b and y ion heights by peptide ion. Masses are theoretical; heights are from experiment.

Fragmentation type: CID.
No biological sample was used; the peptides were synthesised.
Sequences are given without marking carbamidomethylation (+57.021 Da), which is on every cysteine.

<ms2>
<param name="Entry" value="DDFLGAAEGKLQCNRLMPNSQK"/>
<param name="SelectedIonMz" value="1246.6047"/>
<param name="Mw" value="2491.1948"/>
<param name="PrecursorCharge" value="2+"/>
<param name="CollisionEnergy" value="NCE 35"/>
<x>1944.974 1919.910 1873.937 1802.900 1788.870 1675.786 1673.857 1616.836 1519.685 1488.741 1405.642 1375.657 1247.598 1245.611 1189.091 1173.552 1131.578 1117.552 1109.523 1087.568 1066.007 1058.043 1008.985 1004.468 1001.501 973.525 972.991 960.459 937.472 901.954 894.939 876.373 838.396 837.432 819.352 817.424 808.922 760.346 744.874 704.340 703.324 690.309 688.332 623.309 619.272 573.299 559.280 548.235 491.214 476.246 378.130 362.203</x>
<ab>1 41 5 7 7 6 26 4 2 23 2 18 2 1 83 29 100 11 5 8 5 6 2 4 16 15 15 4 8 3 1 2 1 13 4 4 2 1 1 6 1 3 1 1 2 33 1 1 1 1 2 1</ab>
<ann>"y(17)" "b(17)" "y(16)" "y(15)" "b(16)" "b(15)" "y(14)" "y(13)" "b(14)" "y(12)" "b(13)" "y(11)" "y(10)" "b(12)" "y(21)^2+" "b(21)^2+" "y(20)^2+" "b(11)" "b(20)^2+" "y(9)" "b(19)^2+" "y(19)^2+" "b(18)^2+" "b(10)" "y(18)^2+" "y(8)" "y(17)^2+" "b(17)^2+" "y(16)^2+" "y(15)^2+" "b(16)^2+" "b(9)" "b(15)^2+" "y(14)^2+" "b(8)" "y(7)" "y(13)^2+" "b(14)^2+" "y(12)^2+" "y(6)" "b(13)^2+" "b(7)" "y(11)^2+" "b(12)^2+" "b(6)" "y(5)" "b(11)^2+" "b(5)" "b(4)" "y(4)" "b(3)" "y(3)"</ann>
</ms2>

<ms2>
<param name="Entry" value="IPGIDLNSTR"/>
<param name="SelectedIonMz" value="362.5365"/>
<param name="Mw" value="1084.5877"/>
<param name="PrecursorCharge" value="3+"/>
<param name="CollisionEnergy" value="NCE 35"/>
<x>875.458 723.404 609.361 590.326 496.277 477.242 381.250 363.199 353.180 276.167 268.166 239.124 211.144 182.103 175.119</x>
<ab>1 2 27 1 51 22 13 3 100 8 2 6 6 2 16</ab>
<ann>"y(8)" "b(7)" "b(6)" "y(5)" "b(5)" "y(4)" "b(4)" "y(3)" "y(6)^2+" "y(2)" "b(3)" "y(4)^2+" "b(2)" "y(3)^2+" "y(1)"</ann>
</ms2>

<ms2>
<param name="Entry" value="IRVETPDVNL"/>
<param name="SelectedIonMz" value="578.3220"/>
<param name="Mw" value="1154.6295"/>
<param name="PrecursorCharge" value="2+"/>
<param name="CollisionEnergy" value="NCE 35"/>
<x>1042.553 1024.542 910.499 886.452 811.431 787.383 696.404 658.341 599.351 557.293 521.780 512.775 498.303 460.240 455.753 406.219 369.261 348.706 345.213 300.179 270.192 246.145</x>
<ab>1 7 68 4 11 1 1 8 44 37 2 100 14 1 18 1 1 1 3 1 3 25</ab>
<ann>"y(9)" "b(9)" "b(8)" "y(8)" "b(7)" "y(7)" "b(6)" "y(6)" "b(5)" "y(5)" "y(9)^2+" "b(9)^2+" "b(4)" "y(4)" "b(8)^2+" "b(7)^2+" "b(3)" "b(6)^2+" "y(3)" "b(5)^2+" "b(2)" "y(2)"</ann>
</ms2>

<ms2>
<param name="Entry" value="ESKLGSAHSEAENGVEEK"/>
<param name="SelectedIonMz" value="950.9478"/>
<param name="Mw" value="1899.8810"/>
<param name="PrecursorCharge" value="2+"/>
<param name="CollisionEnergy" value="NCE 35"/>
<x>1625.740 1556.719 1443.635 1340.608 1299.581 1228.544 1226.565 1097.522 1091.485 1026.485 1004.453 897.442 877.895 875.411 842.910 810.410 804.373 778.863 722.321 699.318 675.331 673.352 650.294 613.786 602.314 561.288 549.265 546.246 515.282 504.266 502.730 458.261 449.225 405.198 345.177 276.155</x>
<ab>10 17 27 14 35 100 38 15 78 31 22 27 44 59 39 44 74 21 17 5 88 23 1 13 9 29 9 3 10 9 2 27 2 27 6 23</ab>
<ann>"b(16)" "y(15)" "y(14)" "b(13)" "y(12)" "y(11)" "b(12)" "b(11)" "y(10)" "b(10)" "y(9)" "b(9)" "b(17)^2+" "y(8)" "y(16)^2+" "b(8)" "y(7)" "y(15)^2+" "y(14)^2+" "b(14)^2+" "y(6)" "b(7)" "y(12)^2+" "b(12)^2+" "b(6)" "y(5)" "b(11)^2+" "y(10)^2+" "b(5)" "y(4)" "y(9)^2+" "b(4)" "b(9)^2+" "y(3)" "b(3)" "y(2)"</ann>
</ms2>

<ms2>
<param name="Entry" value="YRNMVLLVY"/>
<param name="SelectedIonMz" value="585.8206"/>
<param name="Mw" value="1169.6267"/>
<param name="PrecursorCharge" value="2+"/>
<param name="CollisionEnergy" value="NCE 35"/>
<x>1007.571 989.560 890.492 851.470 777.408 664.324 606.386 565.255 507.318 504.289 495.284 445.749 434.215 394.234 389.207 332.665 320.172 283.131 281.150 182.081</x>
<ab>1 15 25 1 8 6 1 1 4 2 100 20 1 3 1 1 1 1 11 5</ab>
<ann>"y(8)" "b(8)" "b(7)" "y(7)" "b(6)" "b(5)" "y(5)" "b(4)" "y(4)" "y(8)^2+" "b(8)^2+" "b(7)^2+" "b(3)" "y(3)" "b(6)^2+" "b(5)^2+" "b(2)" "b(4)^2+" "y(2)" "y(1)"</ann>
</ms2>

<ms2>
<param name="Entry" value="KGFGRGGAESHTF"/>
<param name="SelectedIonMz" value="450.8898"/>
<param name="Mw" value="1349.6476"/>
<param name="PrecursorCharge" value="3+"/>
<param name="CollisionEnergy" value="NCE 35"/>
<x>1018.470 947.469 860.437 805.348 748.326 731.395 691.305 660.358 620.267 611.784 603.336 593.292 583.273 546.315 542.768 509.739 491.225 481.228 474.238 430.722 404.193 390.214 366.201 346.156 333.192 330.682 302.172 273.661 267.134 186.124 167.100 166.086</x>
<ab>1 1 1 1 1 1 1 1 1 100 85 17 15 1 61 3 6 1 3 19 1 67 1 1 1 1 1 1 27 1 1 6</ab>
<ann>"y(10)" "b(10)" "b(9)" "y(8)" "y(7)" "b(8)" "y(6)" "b(7)" "y(5)" "y(12)^2+" "b(6)" "b(12)^2+" "y(11)^2+" "b(5)" "b(11)^2+" "y(10)^2+" "y(4)" "y(9)^2+" "b(10)^2+" "b(9)^2+" "y(3)" "b(4)" "b(8)^2+" "y(6)^2+" "b(3)" "b(7)^2+" "b(6)^2+" "b(5)^2+" "y(2)" "b(2)" "b(3)^2+" "y(1)"</ann>
</ms2>

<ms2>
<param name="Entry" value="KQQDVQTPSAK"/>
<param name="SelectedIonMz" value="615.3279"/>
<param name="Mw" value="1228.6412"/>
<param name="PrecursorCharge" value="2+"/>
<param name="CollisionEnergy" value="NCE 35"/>
<x>1101.553 1083.543 1012.506 973.495 925.474 845.436 828.421 730.409 727.373 631.341 599.315 551.280 542.275 506.757 503.282 500.246 487.251 423.222 402.235 385.219 364.190 316.174 305.182 300.161 257.161 252.145 218.150</x>
<ab>96 50 10 91 5 46 65 76 27 31 29 50 90 2 66 49 3 1 100 11 1 4 6 1 13 1 7</ab>
<ann>"y(10)" "b(10)" "b(9)" "y(9)" "b(8)" "y(8)" "b(7)" "y(7)" "b(6)" "y(6)" "b(5)" "y(10)^2+" "b(10)^2+" "b(9)^2+" "y(5)" "b(4)" "y(9)^2+" "y(8)^2+" "y(4)" "b(3)" "b(6)^2+" "y(6)^2+" "y(3)" "b(5)^2+" "b(2)" "y(5)^2+" "y(2)"</ann>
</ms2>

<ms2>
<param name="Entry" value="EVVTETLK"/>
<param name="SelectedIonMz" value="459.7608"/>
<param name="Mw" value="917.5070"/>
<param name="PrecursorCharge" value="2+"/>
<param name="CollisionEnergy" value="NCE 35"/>
<x>789.472 772.409 690.403 659.325 591.335 558.277 490.287 429.234 395.239 361.245 345.705 328.187 296.171 260.197 229.118 147.113</x>
<ab>1 1 26 1 100 1 38 1 1 33 43 2 1 4 8 5</ab>
<ann>"y(7)" "b(7)" "y(6)" "b(6)" "y(5)" "b(5)" "y(4)" "b(4)" "y(7)^2+" "y(3)" "y(6)^2+" "b(3)" "y(5)^2+" "y(2)" "b(2)" "y(1)"</ann>
</ms2>

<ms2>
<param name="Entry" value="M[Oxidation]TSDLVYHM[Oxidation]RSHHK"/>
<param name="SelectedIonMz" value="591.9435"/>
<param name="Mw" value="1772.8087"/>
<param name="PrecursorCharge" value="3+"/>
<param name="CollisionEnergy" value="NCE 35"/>
<x>1490.651 1353.593 1111.521 963.424 948.458 826.365 814.359 813.894 811.399 763.370 745.829 719.854 677.300 664.364 663.302 662.341 633.784 605.799 555.733 508.263 482.216 474.733 451.149 421.231 406.203 336.122 284.172 249.090</x>
<ab>1 1 1 1 1 1 44 44 3 100 12 34 1 2 6 23 1 6 69 1 1 5 5 1 2 1 2 11</ab>
<ann>"b(12)" "b(11)" "y(8)" "b(8)" "y(7)" "b(7)" "b(13)^2+" "y(13)^2+" "y(6)" "y(12)^2+" "b(12)^2+" "y(11)^2+" "b(11)^2+" "y(5)" "b(6)" "y(10)^2+" "b(10)^2+" "y(9)^2+" "b(9)^2+" "y(4)" "b(8)^2+" "y(7)^2+" "b(4)" "y(3)" "y(6)^2+" "b(3)" "y(2)" "b(2)"</ann>
</ms2>

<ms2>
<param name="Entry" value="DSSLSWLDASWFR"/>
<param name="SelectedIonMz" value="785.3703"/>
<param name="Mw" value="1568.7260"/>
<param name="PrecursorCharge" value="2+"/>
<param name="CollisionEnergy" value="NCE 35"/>
<x>1395.622 1367.674 1280.642 1248.553 1167.558 1080.526 1062.474 975.442 904.405 894.447 789.378 781.363 727.857 684.341 676.294 666.336 595.299 584.283 540.767 508.267 490.214 447.727 403.182 391.185 322.187 290.098</x>
<ab>8 1 5 11 76 67 35 40 19 100 2 16 3 9 24 86 82 3 1 68 14 1 6 1 32 3</ab>
<ann>"b(12)" "y(11)" "y(10)" "b(11)" "y(9)" "y(8)" "b(10)" "b(9)" "b(8)" "y(7)" "b(7)" "y(6)" "y(12)^2+" "y(11)^2+" "b(6)" "y(5)" "y(4)" "y(9)^2+" "y(8)^2+" "y(3)" "b(5)" "y(7)^2+" "b(4)" "y(6)^2+" "y(2)" "b(3)"</ann>
</ms2>

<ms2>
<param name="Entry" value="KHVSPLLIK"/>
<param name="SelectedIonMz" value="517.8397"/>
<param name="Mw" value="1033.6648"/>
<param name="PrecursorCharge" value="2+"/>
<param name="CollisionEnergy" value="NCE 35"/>
<x>906.577 888.567 775.482 769.518 670.450 662.398 583.418 549.314 486.365 453.792 452.262 444.787 388.245 385.263 365.230 335.729 331.703 292.213 275.161 266.161 260.197 147.113</x>
<ab>5 3 1 8 7 1 1 1 1 100 1 2 1 1 1 1 1 1 1 1 1 1</ab>
<ann>"y(8)" "b(8)" "b(7)" "y(7)" "y(6)" "b(6)" "y(5)" "b(5)" "y(4)" "y(8)^2+" "b(4)" "b(8)^2+" "b(7)^2+" "y(7)^2+" "b(3)" "y(6)^2+" "b(6)^2+" "y(5)^2+" "b(5)^2+" "b(2)" "y(2)" "y(1)"</ann>
</ms2>

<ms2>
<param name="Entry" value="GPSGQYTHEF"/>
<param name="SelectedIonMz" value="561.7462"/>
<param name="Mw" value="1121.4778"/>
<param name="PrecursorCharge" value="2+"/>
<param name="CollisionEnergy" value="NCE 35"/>
<x>1065.464 968.411 957.406 881.379 828.363 824.357 696.299 691.305 590.257 533.235 484.709 479.207 441.193 432.188 427.194 414.685 412.682 348.653 299.135 295.129 242.114 166.086 155.081</x>
<ab>1 66 10 64 35 18 100 8 14 71 11 94 1 36 17 8 3 1 5 7 13 3 1</ab>
<ann>"y(9)" "y(8)" "b(9)" "y(7)" "b(8)" "y(6)" "y(5)" "b(7)" "b(6)" "y(4)" "y(8)^2+" "b(9)^2+" "y(7)^2+" "y(3)" "b(5)" "b(8)^2+" "y(6)^2+" "y(5)^2+" "b(4)" "y(2)" "b(3)" "y(1)" "b(2)"</ann>
</ms2>

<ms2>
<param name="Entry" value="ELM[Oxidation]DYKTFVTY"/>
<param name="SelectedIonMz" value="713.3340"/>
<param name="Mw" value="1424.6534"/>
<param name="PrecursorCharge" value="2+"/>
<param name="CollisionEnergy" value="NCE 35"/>
<x>1244.587 1183.534 1143.539 1044.471 1036.499 921.472 897.402 796.355 758.408 668.260 630.313 622.797 592.271 572.273 529.266 522.739 518.753 505.196 461.239 449.205 390.169 382.197 283.129 243.134</x>
<ab>16 11 90 14 21 13 6 6 52 42 15 79 25 13 10 7 2 7 2 7 6 12 100 4</ab>
<ann>"b(10)" "y(9)" "b(9)" "b(8)" "y(8)" "y(7)" "b(7)" "b(6)" "y(6)" "b(5)" "y(5)" "b(10)^2+" "y(9)^2+" "b(9)^2+" "y(4)" "b(8)^2+" "y(8)^2+" "b(4)" "y(7)^2+" "b(7)^2+" "b(3)" "y(3)" "y(2)" "b(2)"</ann>
</ms2>

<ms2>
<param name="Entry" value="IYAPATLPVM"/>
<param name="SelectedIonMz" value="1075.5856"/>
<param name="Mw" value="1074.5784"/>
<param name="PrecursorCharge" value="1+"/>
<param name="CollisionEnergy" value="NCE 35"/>
<x>962.502 926.535 827.466 799.438 730.413 728.401 631.348 617.329 560.311 516.282 459.264 445.245 348.192 346.180</x>
<ab>1 13 1 17 100 44 1 19 1 2 5 1 1 4</ab>
<ann>"y(9)" "b(9)" "b(8)" "y(8)" "b(7)" "y(7)" "y(6)" "b(6)" "y(5)" "b(5)" "y(4)" "b(4)" "b(3)" "y(3)"</ann>
</ms2>